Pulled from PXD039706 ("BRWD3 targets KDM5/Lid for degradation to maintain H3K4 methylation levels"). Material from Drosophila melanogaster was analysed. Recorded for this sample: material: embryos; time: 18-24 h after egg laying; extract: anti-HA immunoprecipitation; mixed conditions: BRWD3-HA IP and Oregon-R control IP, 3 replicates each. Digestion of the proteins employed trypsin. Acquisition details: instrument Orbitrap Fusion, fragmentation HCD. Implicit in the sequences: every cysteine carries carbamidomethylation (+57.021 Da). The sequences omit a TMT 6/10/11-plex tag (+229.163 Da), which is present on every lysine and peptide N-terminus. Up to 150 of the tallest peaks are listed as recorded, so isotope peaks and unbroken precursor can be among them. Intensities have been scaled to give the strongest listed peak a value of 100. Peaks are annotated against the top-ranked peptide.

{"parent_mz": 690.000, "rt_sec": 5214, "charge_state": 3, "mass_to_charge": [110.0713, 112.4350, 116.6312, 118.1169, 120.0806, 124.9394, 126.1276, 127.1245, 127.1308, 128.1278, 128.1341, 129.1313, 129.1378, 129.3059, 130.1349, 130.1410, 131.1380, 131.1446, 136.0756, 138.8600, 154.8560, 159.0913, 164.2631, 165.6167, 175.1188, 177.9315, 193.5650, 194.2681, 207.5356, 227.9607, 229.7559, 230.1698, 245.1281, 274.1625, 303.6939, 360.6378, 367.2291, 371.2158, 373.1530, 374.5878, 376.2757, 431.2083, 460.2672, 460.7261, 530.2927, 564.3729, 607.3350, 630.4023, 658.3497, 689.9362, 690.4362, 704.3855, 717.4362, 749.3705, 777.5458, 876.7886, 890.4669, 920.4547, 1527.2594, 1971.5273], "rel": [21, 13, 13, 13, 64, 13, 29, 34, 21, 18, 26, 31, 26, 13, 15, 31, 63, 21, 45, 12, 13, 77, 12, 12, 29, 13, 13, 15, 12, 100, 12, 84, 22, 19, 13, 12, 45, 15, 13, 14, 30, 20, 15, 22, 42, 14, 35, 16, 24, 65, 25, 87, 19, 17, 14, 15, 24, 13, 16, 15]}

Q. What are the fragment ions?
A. 110.0713 -> Imm-H | 120.0806 -> Imm-F | 126.1276 -> reporter | 127.1245 -> reporter | 127.1308 -> reporter | 128.1278 -> reporter | 128.1341 -> reporter | 129.1313 -> reporter | 129.1378 -> reporter | 130.1349 -> reporter | 130.1410 -> reporter | 131.1380 -> reporter | 131.1446 -> reporter | 136.0756 -> Imm-Y | 159.0913 -> Imm-W | 175.1188 -> y1 | 230.1698 -> whole tag | 245.1281 -> internal-PF | 367.2291 -> b1 | 431.2083 -> internal-WPF | 460.2672 -> y3 | 460.7261 -> b5(2+) | 530.2927 -> b2 | 607.3350 -> y4 | 658.3497 -> b3 | 704.3855 -> y5 | 890.4669 -> y6 | 920.4547 -> b5

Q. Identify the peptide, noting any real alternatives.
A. HYQFDEEWPFWVR [99%]

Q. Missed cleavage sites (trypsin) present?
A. There are none.

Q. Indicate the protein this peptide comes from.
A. LD23292p (Mcr, Q9VLT3), residues 444 to 456.